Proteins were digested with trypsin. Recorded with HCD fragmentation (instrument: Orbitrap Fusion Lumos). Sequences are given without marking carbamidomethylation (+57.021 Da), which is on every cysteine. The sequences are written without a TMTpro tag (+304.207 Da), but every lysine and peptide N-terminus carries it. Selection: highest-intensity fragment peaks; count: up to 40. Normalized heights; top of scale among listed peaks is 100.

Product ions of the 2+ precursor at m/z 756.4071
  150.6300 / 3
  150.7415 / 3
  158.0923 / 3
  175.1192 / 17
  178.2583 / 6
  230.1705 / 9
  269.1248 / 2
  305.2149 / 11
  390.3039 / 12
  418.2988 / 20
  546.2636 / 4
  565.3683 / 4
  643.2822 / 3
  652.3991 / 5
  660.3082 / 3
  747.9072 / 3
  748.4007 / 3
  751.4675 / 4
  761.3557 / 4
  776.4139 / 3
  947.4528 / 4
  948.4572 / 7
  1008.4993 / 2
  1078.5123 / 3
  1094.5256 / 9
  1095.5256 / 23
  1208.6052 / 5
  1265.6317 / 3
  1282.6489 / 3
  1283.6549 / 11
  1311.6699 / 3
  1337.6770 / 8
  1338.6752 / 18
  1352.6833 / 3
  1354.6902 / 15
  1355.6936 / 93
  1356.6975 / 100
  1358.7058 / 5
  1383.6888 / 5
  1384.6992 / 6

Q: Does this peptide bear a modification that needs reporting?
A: No reportable modification.

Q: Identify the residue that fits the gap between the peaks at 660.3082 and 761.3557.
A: That is a gap of 101.0475, so it matches threonine (T) (residue mass 101.0477).

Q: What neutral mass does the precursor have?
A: The calculation (m/z − 1.00728) × 2 returns 1510.800 Da.

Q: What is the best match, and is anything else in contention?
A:
* IFSVTNGGQER	probable

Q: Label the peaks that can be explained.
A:
y1-NH3	158.0923
y1	175.1192
cleaved tag	305.2149
a1	390.3039
b1	418.2988
y5	546.2636
b2	565.3683
y6-NH3	643.2822
b3	652.3991
y6	660.3082
b4	751.4675
y7	761.3557
y9	947.4528
y10	1094.5256